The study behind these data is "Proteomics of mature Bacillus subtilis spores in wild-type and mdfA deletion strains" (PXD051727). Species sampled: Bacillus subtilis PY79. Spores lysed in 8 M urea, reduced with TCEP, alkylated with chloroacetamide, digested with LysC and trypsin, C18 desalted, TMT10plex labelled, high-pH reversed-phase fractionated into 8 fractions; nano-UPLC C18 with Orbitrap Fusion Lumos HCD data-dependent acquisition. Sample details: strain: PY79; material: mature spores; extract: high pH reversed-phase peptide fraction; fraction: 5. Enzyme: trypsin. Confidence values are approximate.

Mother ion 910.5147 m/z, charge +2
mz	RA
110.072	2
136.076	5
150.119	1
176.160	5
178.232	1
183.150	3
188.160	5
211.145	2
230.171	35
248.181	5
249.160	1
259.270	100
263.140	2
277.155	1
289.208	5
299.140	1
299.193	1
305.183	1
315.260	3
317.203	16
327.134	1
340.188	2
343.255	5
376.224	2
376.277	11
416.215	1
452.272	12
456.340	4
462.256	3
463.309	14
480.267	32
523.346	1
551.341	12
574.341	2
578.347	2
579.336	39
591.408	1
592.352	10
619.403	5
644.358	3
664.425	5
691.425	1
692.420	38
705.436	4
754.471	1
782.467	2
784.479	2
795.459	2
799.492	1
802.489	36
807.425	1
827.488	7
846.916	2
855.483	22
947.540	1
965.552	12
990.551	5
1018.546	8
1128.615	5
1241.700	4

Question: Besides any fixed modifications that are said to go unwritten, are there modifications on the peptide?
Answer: Yes, it is modified: a TMT 6/10/11-plex tag on the N-terminus and a TMT 6/10/11-plex tag on K11.

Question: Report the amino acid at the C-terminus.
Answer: Lysine, symbol K.

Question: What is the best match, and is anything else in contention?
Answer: [TMT6plex]-SYVLYYPIESK[TMT6plex] [very high, 99%]

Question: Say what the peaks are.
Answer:
| m/z | ion |
|---|---|
| 376.277 | y1 |
| 463.309 | y2 |
| 592.352 | y3 |
| 705.436 | y4 |
| 802.489 | y5 |
| 965.552 | y6 |
| 1128.615 | y7 |
| 1241.700 | y8 |
| 317.203 | b1 |
| 480.267 | b2 |
| 579.336 | b3 |
| 692.420 | b4 |
| 855.483 | b5 |
| 1018.546 | b6 |
| 574.341 | y3-18 |
| 784.479 | y5-18 |
| 947.540 | y6-18 |
| 462.256 | b2-18 |
| 289.208 | a1 |
| 452.272 | a2 |
| 551.341 | a3 |
| 664.425 | a4 |
| 827.488 | a5 |
| 990.551 | a6 |
| 183.150 | PI-28 internal |
| 211.145 | PI internal |
| 249.160 | LY-28 internal |
| 263.140 | YV internal |
| 277.155 | LY internal |
| 299.140 | YY-28 internal |
| 327.134 | YY internal |
| 340.188 | PIE internal |
| 376.224 | YVL internal |
| 136.076 | imm. Y |
| 230.171 | tag ion |

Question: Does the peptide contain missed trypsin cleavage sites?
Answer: No.

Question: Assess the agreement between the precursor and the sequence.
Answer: Referenced to the computed m/z of 910.5159, the error is -1.4 ppm.

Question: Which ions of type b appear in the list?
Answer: b1, b2, b3, b4, b5 and b6.